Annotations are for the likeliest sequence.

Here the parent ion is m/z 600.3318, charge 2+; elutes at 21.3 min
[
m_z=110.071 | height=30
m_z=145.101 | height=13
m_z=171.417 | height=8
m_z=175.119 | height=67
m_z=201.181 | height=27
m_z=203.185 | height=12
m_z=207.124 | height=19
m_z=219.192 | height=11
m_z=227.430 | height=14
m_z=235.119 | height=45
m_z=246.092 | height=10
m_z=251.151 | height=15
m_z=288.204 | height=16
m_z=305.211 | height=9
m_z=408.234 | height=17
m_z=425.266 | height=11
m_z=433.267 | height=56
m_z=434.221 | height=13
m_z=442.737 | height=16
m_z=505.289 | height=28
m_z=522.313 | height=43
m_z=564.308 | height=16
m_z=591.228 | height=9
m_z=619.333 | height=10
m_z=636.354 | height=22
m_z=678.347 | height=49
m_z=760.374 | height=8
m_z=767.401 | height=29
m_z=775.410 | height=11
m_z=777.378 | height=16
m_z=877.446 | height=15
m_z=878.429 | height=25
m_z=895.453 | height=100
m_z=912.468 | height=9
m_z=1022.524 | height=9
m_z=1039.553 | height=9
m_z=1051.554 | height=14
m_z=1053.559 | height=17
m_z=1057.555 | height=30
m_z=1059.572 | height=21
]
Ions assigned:
- b5-NH3, 895.453
- y1, 175.119
- b1, 433.267
- b3, 678.347
- int. PH, 235.119
- y4, 522.313
- imm. H, 110.071
- y6, 767.401
- y4-NH3, 505.289
- y5, 636.354
- int. PH-CO, 207.124
- y3-NH3, 408.234
- b2, 564.308
- y2, 288.204
- int. HI, 251.151
- b4, 775.410
- y3, 425.266
- y5-NH3, 619.333
- int. MN, 246.092
- b5, 912.468
- whole tag, 305.211
ID: [iTRAQ8plex]-QMNPHIR (0.99)
Calculated monoisotopic mass: 1198.6548 Da; Share of listed intensity explained: 68%; Cleavages seen: 6 of 6; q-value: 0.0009; Protein match: Ubiquitin-like modifier-activating enzyme 1 (UBA1, A0A452FHX6); Position in protein: 646-652; Species: Capra hircus

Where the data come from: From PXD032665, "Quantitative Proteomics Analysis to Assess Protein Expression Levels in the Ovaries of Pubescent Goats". Organism: Capra hircus. Experimental condition: strain: Anhui white goat; material: ovary; itraq mix: prepubertal and pubertal ovaries. Peptides were produced with trypsin as the protease. Instrument | Q Exactive HF.